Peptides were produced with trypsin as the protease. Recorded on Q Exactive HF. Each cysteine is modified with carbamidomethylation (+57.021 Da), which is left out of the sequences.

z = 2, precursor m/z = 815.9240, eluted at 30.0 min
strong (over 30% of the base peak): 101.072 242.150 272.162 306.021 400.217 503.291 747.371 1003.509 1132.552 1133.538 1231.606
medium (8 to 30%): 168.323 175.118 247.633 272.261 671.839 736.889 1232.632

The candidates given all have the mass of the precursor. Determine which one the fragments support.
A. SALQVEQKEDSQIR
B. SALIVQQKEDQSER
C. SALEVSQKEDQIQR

The peptide is SALQVEQKEDSQIR (A).

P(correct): 99%
Annotated peaks:
175.118: y1+
503.291: y4+
747.371: y6+
1003.509: y8+
1132.552: y9+
1231.606: y10+
736.889: y12++
272.162: b3+
400.217: b4+
671.839: y11-NH3++
242.150: int LQ
101.072: imm(Q)